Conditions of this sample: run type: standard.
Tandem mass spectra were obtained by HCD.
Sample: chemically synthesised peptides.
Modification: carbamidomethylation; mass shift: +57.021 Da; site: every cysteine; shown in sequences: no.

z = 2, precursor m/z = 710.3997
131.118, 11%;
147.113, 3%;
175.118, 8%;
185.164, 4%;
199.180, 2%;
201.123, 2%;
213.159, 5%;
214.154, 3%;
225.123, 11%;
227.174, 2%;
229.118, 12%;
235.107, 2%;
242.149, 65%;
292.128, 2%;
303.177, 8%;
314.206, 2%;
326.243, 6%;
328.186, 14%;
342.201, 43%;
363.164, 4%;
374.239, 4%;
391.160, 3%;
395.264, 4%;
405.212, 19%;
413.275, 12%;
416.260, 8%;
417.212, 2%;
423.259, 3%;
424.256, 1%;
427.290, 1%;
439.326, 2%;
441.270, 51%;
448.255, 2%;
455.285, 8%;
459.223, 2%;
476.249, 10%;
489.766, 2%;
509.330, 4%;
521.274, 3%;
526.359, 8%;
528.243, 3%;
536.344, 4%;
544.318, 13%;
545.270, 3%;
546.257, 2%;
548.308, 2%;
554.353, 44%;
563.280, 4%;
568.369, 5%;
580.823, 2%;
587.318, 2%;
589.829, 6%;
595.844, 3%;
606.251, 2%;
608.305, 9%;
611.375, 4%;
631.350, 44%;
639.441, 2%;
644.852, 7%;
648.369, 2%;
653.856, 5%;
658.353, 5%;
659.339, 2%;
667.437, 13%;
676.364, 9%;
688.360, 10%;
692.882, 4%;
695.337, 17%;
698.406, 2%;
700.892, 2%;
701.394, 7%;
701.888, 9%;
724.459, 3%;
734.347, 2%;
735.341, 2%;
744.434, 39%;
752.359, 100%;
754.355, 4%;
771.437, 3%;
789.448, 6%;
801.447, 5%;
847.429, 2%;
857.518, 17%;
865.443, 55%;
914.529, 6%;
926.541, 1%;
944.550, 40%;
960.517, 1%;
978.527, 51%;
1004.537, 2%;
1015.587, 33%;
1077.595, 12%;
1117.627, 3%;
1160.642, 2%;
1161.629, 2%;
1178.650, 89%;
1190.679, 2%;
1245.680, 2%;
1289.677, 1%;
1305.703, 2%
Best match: LQYASLLSQLQR [secure, 99%]
Modifications: none | Elemental formula: C63H106N18O19 | Theoretical neutral mass: 1418.7882 Da | Precursor error: -2.3 ppm | Cleavages seen: 11 of 11 | Observed mass: 1418.785 Da | Residues the ladder does not order: none
Explained peaks:
- 1178.650: y(10)
- 242.149: b(2)
- 631.350: y(5)
- 944.550: y(8)
- 744.434: y(6)
- 1015.587: y(9)
- 405.212: b(3)
- 857.518: y(7)
- 544.318: y(4)
- 225.123: b(2)-NH3
- 476.249: b(4)
- 701.888: p-NH3++
- 676.364: b(6)
- 416.260: y(3)
- 175.118: y(1)
- 303.177: y(2)
- 701.394: p-H2O++
- 644.852: y(11)-H2O++
- 789.448: b(7)
- 589.829: y(10)++
- 658.353: b(6)-H2O
- 653.856: y(11)++
- 563.280: b(5)
- 363.164: internal QYA
- 545.270: b(5)-H2O
- 771.437: b(7)-H2O
- 1117.627: b(10)
- 214.154: a(2)
- 659.339: b(6)-NH3
- 1160.642: y(10)-H2O
- 1161.629: y(10)-NH3
- 201.123: internal SL
- 580.823: y(10)-H2O++
- 448.255: a(4)
- 459.223: b(4)-NH3
- 648.369: a(6)
- 314.206: internal SLL
- 1245.680: b(11)
- 546.257: b(5)-NH3
- 235.107: internal YA
- 1004.537: b(9)
- 292.128: internal QY
- 227.174: internal LL
- 199.180: internal LL-CO
- 926.541: y(8)-H2O
- 1289.677: y(11)-NH3